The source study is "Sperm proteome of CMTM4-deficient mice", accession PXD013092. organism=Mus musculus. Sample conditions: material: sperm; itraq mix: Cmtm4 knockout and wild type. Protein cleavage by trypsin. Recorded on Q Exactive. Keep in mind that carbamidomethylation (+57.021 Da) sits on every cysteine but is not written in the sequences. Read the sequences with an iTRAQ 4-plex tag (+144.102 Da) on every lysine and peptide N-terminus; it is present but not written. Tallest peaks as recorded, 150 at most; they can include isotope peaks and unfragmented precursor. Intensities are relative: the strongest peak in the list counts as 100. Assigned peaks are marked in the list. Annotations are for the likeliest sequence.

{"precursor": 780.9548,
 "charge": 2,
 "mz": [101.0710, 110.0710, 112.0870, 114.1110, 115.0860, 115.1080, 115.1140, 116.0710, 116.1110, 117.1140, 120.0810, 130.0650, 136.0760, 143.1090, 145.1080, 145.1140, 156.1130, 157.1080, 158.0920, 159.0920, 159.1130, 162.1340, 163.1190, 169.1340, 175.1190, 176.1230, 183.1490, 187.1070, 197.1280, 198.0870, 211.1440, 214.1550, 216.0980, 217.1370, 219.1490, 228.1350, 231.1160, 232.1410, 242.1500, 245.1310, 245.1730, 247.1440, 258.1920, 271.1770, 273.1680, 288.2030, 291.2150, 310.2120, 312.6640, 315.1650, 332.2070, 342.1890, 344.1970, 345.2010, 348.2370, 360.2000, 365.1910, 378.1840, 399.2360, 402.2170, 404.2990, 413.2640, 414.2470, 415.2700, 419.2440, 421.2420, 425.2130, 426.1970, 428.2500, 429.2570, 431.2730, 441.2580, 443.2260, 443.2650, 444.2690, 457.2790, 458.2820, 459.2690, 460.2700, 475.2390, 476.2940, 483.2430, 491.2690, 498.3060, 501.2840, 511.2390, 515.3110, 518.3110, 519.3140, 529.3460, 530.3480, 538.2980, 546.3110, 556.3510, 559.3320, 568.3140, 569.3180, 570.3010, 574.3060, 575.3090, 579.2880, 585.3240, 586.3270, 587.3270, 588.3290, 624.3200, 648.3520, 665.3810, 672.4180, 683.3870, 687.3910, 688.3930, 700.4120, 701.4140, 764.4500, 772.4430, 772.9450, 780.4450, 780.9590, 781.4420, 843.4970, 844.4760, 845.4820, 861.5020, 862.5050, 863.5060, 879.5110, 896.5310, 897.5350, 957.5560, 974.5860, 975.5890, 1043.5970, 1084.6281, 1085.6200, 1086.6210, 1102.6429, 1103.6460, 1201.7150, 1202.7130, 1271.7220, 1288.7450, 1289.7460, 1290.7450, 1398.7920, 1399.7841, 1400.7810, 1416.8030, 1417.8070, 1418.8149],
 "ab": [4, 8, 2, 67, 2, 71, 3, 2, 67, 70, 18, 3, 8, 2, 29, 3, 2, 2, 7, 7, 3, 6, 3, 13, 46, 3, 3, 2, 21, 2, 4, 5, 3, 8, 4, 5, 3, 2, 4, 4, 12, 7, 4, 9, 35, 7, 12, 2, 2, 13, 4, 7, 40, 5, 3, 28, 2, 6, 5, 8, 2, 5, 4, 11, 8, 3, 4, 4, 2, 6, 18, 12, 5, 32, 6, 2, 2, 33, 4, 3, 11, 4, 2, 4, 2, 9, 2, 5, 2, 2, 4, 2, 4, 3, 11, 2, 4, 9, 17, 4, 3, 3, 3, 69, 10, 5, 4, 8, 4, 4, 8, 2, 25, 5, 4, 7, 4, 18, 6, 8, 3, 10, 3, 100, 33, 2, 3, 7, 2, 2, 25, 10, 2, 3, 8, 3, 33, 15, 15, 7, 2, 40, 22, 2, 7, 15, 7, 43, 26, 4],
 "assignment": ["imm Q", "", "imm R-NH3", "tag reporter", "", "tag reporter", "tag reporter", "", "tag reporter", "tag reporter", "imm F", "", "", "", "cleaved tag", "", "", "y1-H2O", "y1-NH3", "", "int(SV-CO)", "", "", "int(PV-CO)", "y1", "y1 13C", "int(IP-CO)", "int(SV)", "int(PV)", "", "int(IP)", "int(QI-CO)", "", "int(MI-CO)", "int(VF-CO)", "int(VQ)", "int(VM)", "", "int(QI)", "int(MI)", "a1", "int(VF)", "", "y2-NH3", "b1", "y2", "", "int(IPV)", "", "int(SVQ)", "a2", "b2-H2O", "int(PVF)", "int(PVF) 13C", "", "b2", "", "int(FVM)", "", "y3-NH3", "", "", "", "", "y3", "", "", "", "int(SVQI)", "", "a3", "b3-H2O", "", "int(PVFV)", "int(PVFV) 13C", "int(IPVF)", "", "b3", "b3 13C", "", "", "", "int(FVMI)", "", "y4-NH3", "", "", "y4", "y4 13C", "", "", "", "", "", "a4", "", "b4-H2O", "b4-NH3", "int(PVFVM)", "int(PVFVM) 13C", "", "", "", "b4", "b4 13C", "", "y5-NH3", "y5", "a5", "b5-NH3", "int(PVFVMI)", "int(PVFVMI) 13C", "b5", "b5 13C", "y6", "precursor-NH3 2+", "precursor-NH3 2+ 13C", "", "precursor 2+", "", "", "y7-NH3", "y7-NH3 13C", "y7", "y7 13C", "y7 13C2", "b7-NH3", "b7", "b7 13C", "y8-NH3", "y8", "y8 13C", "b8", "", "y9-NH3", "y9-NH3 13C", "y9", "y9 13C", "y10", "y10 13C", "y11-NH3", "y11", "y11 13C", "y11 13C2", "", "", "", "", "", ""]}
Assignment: QSVQIPVFVMIR, very high
Mods: only the fixed ones; Chemical formula: C69[13C]3H121N18[15N]O17S; Calculated mass: 1559.8980 Da; Mass error: -1.9 ppm; Matched intensity: 80%; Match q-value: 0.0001; From protein: Copper homeostasis protein cutC homolog (Cutc, Q9D8X1); Protein's organism: Mus musculus; Precursor neutral mass: 1559.895 Da